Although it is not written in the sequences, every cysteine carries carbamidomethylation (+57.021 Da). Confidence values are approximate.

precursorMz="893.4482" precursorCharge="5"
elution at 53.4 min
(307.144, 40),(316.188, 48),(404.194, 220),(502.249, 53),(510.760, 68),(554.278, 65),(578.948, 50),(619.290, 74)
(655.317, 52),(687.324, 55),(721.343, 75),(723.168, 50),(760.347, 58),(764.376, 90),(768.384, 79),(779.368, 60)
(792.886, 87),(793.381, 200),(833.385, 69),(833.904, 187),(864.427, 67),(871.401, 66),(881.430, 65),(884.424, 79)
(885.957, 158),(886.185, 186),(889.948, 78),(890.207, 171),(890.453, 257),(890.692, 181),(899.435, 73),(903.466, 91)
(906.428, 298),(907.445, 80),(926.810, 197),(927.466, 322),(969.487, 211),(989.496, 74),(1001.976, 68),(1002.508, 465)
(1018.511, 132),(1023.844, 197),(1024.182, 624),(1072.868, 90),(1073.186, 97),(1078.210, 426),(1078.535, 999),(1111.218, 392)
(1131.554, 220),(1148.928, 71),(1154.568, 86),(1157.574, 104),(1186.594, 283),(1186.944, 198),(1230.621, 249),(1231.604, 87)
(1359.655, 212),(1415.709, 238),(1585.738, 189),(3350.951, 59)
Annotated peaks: 307.144 y2 +CK, 404.194 y3 +P, 619.290 y5 +TN, 578.948 y14+++, 926.810 y24+++, 969.487 y25+++ +Q, 1023.844 y26+++ +Y, 1078.210 y27+++ +Y, 1111.218 y28+++ +V, 906.428 b8, 502.249 b9++ +P, 1131.554 b10 +Q, 1230.621 b11 +V, 1186.594 b20++, 833.904 b14-H2O++, 1024.182 y26+++ 13C
Sequence: ANKFTETNPQVYYQASLRPYGVTVYHSLRQPYATNPCK via the M+1 peak (prob. 90%)
Chemical formula: C201H301N55O59S
Theoretical neutral mass: 4461.1964 Da
From protein: Low-density lipoprotein receptor-related protein 2 (LRP2, P98164)
Residues: 627-664

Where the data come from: The sample was obtained from Homo sapiens. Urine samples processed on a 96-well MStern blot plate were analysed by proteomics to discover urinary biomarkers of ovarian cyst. Sample conditions: material: urine; method: MStern blot, Q Exactive, 75 min gradient, DDA. The protease here was trypsin. Fragmented by HCD.